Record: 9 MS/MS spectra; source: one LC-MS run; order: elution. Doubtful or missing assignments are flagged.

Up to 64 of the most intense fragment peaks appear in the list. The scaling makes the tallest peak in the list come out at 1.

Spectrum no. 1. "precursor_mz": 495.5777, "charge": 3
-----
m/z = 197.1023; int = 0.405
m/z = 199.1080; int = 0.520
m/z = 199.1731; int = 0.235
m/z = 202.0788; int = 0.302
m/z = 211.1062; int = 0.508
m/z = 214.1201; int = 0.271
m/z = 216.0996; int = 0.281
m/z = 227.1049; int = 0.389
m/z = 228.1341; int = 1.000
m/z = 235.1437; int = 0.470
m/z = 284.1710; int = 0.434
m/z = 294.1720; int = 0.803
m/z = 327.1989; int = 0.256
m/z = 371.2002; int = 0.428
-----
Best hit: INVYFNEAYSHK, probability 0.65
Peak assignments:
| m/z | ion |
|---|---|
| 211.1062 | b2-NH3 |
| 214.1201 | int NV |
| 228.1341 | b2 |
| 284.1710 | y2 |
| 327.1989 | b3 |
| 371.2002 | y3 |

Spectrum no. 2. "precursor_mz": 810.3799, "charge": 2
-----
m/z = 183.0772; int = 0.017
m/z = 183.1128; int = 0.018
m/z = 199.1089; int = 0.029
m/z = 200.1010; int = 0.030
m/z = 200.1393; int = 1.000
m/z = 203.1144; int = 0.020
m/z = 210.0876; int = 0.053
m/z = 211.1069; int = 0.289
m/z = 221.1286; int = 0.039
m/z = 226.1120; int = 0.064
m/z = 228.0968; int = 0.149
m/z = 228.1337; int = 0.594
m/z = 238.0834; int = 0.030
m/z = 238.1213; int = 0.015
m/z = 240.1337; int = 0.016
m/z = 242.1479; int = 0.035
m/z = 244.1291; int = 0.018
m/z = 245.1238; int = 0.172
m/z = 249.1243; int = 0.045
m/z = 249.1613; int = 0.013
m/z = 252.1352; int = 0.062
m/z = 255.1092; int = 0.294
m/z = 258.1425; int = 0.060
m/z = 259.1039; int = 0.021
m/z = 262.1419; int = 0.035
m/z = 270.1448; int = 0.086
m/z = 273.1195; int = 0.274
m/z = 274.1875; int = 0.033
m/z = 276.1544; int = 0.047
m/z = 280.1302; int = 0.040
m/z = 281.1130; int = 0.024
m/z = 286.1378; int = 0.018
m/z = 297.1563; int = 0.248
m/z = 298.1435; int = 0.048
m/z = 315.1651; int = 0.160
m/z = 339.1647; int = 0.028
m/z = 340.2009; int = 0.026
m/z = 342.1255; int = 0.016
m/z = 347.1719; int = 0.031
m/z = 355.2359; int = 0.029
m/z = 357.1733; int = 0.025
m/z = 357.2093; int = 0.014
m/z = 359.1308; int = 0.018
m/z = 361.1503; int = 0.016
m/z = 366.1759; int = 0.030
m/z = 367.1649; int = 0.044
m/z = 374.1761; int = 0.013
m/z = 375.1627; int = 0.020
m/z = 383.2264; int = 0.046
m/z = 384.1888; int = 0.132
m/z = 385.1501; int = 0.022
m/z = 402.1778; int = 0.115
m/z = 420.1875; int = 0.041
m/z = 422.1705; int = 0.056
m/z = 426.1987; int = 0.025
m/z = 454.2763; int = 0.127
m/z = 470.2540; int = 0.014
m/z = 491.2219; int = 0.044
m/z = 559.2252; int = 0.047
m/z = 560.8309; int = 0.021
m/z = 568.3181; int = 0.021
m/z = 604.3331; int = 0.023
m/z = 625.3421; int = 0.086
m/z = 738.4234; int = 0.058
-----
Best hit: [+57.0215]-NTFAQLSELHC[+57.0215]DK, probability 0.65
Peak assignments:
| m/z | ion |
|---|---|
| 244.1291 | y2-H2O |
| 245.1238 | a2 |
| 255.1092 | b2-H2O |
| 262.1419 | y2 |
| 273.1195 | b2 |
| 347.1719 | int FAQ |
| 402.1778 | b3-H2O |
| 420.1875 | b3 |
| 422.1705 | y3 |
| 491.2219 | b4 |
| 559.2252 | y4 |

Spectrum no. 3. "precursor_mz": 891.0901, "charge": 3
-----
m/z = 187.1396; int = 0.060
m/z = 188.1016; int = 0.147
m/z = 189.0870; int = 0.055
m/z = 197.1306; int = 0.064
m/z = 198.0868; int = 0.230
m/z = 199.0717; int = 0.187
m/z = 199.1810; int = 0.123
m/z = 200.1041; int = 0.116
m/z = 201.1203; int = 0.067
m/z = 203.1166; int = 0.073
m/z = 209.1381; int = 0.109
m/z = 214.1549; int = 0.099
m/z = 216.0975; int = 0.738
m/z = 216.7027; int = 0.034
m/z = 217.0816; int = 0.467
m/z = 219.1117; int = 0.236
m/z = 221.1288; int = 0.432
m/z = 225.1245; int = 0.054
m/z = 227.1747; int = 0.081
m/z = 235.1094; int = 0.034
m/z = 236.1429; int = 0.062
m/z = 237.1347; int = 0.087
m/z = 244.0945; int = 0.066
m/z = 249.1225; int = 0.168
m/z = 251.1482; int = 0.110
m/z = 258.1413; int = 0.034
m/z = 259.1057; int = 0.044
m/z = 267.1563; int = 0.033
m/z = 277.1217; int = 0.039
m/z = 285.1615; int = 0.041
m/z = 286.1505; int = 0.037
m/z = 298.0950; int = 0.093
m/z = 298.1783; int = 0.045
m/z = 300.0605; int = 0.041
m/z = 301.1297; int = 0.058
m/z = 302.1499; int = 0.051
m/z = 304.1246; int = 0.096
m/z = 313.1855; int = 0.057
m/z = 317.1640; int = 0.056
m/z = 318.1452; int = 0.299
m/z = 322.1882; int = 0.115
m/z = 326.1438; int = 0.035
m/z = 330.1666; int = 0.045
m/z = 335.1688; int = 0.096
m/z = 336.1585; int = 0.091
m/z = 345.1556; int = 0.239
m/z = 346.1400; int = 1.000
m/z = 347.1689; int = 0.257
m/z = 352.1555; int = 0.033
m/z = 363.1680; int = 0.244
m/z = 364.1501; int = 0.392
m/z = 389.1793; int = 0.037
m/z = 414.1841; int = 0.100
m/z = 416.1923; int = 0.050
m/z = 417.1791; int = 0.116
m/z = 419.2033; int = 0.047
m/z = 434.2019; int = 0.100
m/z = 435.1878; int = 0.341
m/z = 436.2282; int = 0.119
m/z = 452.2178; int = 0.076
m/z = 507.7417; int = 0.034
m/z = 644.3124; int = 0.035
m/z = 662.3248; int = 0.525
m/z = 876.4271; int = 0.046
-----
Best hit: NTFAQ[+0.9840]LSELHC[+57.0215]DKLHVDPENFR, probability 0.65 / NTFAQLSELHC[+57.0215]DKLHVDPENFR isolated at M+1, probability 0.05
Peak assignments for the first candidate:
| m/z | ion |
|---|---|
| 188.1016 | a2 |
| 189.0870 | int SE-CO |
| 198.0868 | b2-H2O |
| 199.0717 | b2-NH3 |
| 209.1381 | int HV-CO |
| 216.0975 | b2 |
| 217.0816 | int SE |
| 219.1117 | int FA |
| 221.1288 | int TF-CO |
| 237.1347 | int HV |
| 244.0945 | int EN |
| 249.1225 | int TF |
| 251.1482 | int LH |
| 298.0950 | int HC[+57.0215] |
| 322.1882 | y2 |
| 330.1666 | int Q[+0.9840]LS |
| 335.1688 | a3 |
| 345.1556 | b3-H2O |
| 346.1400 | b3-NH3 |
| 363.1680 | b3 |
| 389.1793 | y6++ |
| 416.1923 | b4-H2O |
| 417.1791 | b4-NH3 |
| 419.2033 | y3-NH3 |
| 434.2019 | b4 |
| 436.2282 | y3 |
| 644.3124 | y5-H2O |
| 662.3248 | y5 |
| 876.4271 | y7 |

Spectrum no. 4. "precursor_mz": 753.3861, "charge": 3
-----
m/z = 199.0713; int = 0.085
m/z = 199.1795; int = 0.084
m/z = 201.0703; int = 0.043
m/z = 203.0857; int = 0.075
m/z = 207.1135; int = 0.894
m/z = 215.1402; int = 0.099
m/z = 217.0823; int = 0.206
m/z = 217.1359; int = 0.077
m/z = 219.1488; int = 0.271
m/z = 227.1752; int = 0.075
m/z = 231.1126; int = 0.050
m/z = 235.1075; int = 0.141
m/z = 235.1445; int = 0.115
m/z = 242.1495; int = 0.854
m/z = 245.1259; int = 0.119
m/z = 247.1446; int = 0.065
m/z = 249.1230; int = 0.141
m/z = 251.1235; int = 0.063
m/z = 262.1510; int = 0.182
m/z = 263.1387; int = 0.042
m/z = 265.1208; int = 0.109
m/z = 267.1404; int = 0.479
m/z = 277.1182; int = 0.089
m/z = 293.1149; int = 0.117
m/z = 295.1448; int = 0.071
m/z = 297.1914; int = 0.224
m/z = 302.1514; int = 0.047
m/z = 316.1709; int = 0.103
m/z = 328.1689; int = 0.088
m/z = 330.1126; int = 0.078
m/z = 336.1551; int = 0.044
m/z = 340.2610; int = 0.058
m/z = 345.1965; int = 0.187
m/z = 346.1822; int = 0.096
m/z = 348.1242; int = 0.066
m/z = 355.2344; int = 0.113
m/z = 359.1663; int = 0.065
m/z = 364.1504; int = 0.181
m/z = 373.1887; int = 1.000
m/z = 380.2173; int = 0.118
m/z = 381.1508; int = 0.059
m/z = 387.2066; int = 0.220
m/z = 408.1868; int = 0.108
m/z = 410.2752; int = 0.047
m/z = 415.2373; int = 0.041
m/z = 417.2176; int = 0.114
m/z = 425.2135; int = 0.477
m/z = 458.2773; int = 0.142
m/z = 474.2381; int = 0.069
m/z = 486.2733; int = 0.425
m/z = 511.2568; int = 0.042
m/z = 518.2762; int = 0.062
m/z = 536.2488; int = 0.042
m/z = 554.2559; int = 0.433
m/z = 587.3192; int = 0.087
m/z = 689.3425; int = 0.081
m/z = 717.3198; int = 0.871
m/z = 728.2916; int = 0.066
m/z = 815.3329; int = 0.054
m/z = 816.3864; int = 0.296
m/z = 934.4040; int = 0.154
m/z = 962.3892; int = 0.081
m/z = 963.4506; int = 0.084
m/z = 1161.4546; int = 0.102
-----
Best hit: unknown

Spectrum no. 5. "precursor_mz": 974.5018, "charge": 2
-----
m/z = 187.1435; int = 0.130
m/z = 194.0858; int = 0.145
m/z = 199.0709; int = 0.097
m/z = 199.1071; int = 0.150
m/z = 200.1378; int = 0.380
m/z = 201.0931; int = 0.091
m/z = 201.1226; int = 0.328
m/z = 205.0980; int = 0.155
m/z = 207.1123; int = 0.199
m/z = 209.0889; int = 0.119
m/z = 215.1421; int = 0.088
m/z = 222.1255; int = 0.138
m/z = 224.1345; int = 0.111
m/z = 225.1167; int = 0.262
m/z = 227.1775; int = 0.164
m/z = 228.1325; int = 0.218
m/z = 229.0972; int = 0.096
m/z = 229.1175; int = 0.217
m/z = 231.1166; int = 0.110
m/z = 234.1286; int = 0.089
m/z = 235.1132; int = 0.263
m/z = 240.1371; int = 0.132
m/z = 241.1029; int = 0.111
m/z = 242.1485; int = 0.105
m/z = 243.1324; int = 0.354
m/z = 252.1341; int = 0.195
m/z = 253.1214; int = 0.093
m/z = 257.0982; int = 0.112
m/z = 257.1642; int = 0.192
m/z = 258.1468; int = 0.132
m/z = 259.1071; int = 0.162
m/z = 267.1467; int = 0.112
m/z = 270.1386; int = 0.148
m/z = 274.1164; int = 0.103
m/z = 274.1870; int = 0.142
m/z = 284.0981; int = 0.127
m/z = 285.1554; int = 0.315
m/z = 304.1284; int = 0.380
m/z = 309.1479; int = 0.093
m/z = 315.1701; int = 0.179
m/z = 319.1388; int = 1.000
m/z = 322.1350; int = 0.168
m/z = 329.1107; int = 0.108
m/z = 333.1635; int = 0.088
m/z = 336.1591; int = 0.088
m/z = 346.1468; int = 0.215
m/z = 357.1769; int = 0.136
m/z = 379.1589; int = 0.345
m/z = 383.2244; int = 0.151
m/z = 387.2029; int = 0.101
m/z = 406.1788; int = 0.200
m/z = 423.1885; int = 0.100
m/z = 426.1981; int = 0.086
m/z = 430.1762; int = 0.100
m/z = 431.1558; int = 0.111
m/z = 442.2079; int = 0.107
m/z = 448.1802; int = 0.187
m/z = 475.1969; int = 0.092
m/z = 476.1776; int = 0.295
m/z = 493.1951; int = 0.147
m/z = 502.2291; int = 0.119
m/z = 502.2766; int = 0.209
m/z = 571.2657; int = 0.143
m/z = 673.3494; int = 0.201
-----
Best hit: SSFGNLSSPTAILGNPMVR, probability 0.45
Peak assignments:
| m/z | ion |
|---|---|
| 257.1642 | y2-NH3 |
| 274.1870 | y2 |
| 304.1284 | b3-H2O |
| 322.1350 | b3 |
| 379.1589 | b4 |
| 475.1969 | b5-H2O |
| 476.1776 | b5-NH3 |
| 493.1951 | b5 |
| 502.2766 | y4 |
| 673.3494 | y6 |

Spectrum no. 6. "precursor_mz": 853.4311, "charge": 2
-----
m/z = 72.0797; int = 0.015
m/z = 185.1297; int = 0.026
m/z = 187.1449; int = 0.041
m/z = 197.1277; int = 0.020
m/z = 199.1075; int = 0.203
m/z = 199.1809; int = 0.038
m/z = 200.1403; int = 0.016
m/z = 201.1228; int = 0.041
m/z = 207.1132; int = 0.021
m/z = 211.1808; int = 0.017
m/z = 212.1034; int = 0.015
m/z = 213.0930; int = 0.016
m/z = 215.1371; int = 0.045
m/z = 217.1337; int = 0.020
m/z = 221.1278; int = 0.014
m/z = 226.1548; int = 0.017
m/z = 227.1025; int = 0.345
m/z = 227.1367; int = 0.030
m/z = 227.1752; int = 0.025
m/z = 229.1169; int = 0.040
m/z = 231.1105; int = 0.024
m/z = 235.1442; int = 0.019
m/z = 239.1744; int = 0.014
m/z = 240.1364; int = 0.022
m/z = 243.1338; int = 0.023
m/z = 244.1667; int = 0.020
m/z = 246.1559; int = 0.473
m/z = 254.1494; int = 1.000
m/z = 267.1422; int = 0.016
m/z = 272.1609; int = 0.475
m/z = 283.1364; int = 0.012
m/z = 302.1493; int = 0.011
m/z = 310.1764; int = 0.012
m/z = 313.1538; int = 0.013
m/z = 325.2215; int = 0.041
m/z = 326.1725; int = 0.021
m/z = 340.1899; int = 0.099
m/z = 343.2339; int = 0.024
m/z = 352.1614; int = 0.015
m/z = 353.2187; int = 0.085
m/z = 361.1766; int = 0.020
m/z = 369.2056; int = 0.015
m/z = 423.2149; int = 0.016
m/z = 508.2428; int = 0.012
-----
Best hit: unknown

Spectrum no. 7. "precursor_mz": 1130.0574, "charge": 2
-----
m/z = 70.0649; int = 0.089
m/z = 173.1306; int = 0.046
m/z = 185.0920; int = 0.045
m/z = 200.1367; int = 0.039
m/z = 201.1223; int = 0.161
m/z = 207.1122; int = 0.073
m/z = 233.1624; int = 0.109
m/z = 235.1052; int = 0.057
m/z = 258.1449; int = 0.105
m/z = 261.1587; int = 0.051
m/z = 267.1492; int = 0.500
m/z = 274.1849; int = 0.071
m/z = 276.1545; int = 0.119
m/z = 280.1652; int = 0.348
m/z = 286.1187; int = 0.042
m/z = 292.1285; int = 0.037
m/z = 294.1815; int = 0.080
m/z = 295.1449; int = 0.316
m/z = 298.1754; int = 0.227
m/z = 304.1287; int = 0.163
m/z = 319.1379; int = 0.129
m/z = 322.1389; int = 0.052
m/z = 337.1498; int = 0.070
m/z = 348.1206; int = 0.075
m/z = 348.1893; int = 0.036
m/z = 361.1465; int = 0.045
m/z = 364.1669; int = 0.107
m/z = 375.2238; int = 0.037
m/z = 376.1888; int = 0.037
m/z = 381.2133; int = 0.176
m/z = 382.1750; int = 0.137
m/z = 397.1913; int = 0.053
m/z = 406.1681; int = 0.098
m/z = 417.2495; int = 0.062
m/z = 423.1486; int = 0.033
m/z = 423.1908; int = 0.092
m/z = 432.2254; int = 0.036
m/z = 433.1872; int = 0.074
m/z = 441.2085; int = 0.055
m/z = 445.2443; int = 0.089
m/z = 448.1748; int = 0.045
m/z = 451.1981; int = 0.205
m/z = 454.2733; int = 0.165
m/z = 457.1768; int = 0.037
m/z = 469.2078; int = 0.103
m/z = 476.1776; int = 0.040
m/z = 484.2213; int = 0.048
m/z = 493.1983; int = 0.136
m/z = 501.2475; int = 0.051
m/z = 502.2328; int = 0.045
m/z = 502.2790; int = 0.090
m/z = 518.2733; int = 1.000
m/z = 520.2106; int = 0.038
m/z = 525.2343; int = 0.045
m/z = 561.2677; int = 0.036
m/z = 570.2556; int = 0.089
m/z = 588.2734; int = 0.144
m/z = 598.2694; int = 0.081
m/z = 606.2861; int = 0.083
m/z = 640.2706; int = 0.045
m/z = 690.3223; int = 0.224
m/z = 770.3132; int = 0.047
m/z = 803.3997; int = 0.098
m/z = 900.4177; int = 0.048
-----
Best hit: FFSSFGNLSSPTAILGN[+0.9840]PM[+15.9949]VR, probability 0.75 / FFSSFGNLSSPTAILGN[+0.9840]P[+15.9949]MVR, probability 0.15
Same sequence; the site is what is uncertain.
Peak assignments for the first candidate:
| m/z | ion |
|---|---|
| 70.0649 | imm(P) |
| 185.0920 | int SP |
| 201.1223 | int LS |
| 207.1122 | int FS-CO |
| 235.1052 | int FS |
| 267.1492 | a2 |
| 274.1849 | y2 |
| 292.1285 | int SFG |
| 295.1449 | b2 |
| 304.1287 | int FSS-H2O |
| 319.1379 | int FGN |
| 322.1389 | int FSS |
| 364.1669 | b3-H2O |
| 382.1750 | b3 |
| 406.1681 | int SFGN |
| 432.2254 | int FGNL |
| 441.2085 | a4 |
| 451.1981 | b4-H2O |
| 454.2733 | y4-CH4SO |
| 469.2078 | b4 |
| 501.2475 | y4-NH3 |
| 518.2733 | y4 |
| 598.2694 | b5-H2O |
| 690.3223 | y6 |
| 770.3132 | b7-NH3 |
| 803.3997 | y7 |
| 900.4177 | b8 |

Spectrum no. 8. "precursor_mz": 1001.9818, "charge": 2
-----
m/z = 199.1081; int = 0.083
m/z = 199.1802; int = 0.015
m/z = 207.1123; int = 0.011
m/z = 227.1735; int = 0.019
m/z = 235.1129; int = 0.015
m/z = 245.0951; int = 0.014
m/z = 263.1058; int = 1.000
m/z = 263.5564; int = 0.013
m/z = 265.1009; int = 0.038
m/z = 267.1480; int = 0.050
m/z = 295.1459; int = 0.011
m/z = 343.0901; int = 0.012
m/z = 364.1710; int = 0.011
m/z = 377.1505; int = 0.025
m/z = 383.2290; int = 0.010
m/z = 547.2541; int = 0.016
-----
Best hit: FFSSFGNLSSPTAILGNPM[+15.9949], probability 0.45 / FFSSFGNLSSPTAILGNP[+15.9949]M, probability 0.15
Same sequence; the site is what is uncertain.
Peak assignments for the first candidate:
| m/z | ion |
|---|---|
| 199.1081 | y2-CH4SO |
| 199.1802 | int IL-CO |
| 227.1735 | int IL |
| 245.0951 | y2-H2O |
| 263.1058 | y2 |
| 267.1480 | a2 |
| 295.1459 | b2 |
| 364.1710 | b3-H2O |
| 377.1505 | y3 |
| 383.2290 | int PTAI |
| 547.2541 | y5 |

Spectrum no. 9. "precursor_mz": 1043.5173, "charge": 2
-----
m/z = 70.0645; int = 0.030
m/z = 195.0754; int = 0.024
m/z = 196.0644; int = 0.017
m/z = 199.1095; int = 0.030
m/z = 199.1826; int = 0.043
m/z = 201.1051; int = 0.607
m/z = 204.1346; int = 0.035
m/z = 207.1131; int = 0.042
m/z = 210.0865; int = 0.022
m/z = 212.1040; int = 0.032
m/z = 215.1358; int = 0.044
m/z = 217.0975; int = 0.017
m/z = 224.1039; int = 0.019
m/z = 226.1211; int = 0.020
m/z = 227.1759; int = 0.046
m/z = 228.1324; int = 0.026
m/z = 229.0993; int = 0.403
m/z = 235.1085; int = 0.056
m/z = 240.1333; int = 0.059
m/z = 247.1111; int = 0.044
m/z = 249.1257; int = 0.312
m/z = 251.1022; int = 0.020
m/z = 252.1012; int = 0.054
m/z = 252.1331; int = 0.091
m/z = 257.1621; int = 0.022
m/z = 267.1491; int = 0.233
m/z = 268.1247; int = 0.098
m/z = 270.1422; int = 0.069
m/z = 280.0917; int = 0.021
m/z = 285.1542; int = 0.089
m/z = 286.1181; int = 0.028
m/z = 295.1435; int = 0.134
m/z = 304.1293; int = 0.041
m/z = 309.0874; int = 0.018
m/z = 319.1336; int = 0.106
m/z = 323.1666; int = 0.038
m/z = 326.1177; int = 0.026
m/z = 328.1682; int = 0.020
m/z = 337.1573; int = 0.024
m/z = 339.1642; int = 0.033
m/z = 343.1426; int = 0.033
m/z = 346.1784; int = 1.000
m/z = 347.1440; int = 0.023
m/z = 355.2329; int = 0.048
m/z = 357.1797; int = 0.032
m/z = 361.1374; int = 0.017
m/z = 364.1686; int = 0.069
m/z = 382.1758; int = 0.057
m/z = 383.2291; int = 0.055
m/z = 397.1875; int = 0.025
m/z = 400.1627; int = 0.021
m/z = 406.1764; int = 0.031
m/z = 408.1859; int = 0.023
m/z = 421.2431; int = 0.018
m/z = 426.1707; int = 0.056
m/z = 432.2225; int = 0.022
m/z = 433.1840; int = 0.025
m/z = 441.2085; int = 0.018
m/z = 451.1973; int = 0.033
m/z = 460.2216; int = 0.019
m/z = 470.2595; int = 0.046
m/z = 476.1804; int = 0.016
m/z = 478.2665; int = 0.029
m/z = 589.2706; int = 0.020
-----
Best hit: FFSSFGNLSSPTAILGNPMV, probability 0.55
Peak assignments:
| m/z | ion |
|---|---|
| 70.0645 | imm(P) |
| 249.1257 | y2 |
| 252.1331 | int PTA-H2O |
| 267.1491 | a2 |
| 270.1422 | int PTA |
| 285.1542 | int GNL |
| 295.1435 | b2 |
| 328.1682 | y3-H2O |
| 343.1426 | int NPM |
| 346.1784 | y3 |
| 355.2329 | int AILG |
| 364.1686 | b3-H2O |
| 382.1758 | b3 |
| 383.2291 | int PTAI |
| 400.1627 | int GNPM |
| 432.2225 | int FGNL |
| 451.1973 | b4-H2O |
| 460.2216 | y4 |

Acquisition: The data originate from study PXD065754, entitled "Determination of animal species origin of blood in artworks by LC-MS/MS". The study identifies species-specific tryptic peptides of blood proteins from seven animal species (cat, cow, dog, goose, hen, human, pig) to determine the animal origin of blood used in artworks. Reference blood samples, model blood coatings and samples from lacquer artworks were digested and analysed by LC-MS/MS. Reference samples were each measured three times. Sample details: extract: tryptic peptide digest. Digested with trypsin. MS/MS acquired on timsTOF HT.